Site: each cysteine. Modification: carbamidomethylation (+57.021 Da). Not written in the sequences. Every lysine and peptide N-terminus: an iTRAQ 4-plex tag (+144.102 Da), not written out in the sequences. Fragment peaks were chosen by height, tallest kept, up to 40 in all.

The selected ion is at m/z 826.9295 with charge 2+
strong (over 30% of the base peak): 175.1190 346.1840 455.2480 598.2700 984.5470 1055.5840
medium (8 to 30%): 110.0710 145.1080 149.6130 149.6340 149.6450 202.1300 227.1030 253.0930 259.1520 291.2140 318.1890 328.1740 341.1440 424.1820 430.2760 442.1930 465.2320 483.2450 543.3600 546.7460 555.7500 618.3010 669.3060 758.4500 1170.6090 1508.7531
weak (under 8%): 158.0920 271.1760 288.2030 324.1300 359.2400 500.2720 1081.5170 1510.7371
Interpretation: GGSHDAPENTLAAIR (prob. 99%)
Modifications: only the fixed ones; Theoretical neutral mass: 1651.8400 Da; Error: +2.7 ppm; Matched intensity: 85%; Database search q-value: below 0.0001; Organism: Mus musculus; Order taken from the database: P7-E8, N9-T10
Fragment annotation: 110.07 (H immonium), 145.11 (intact tag), 158.09 (y1-NH3), 175.12 (y1), 202.13 (b1), 227.10 (internal PE), 253.09 (internal HD), 259.15 (b2), 271.18 (y2-NH3), 288.20 (y2), 318.19 (a3), 324.13 (internal HDA), 328.17 (b3-H2O), 341.14 (internal PEN), 346.18 (b3), 359.24 (y3), 430.28 (y4), 442.19 (internal PENT), 455.25 (a4), 465.23 (b4-H2O), 483.25 (b4), 543.36 (y5), 546.75 (b10-H2O++), 555.75 (b10++), 598.27 (b5), 669.31 (b6), 758.45 (y7), 984.55 (y9), 1055.58 (y10), 1170.61 (y11)

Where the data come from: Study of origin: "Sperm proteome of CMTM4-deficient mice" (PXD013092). Biological source: Mus musculus. Conditions of this sample: material: sperm; itraq mix: Cmtm4 knockout and wild type. Protease used: trypsin. Spectra from Q Exactive.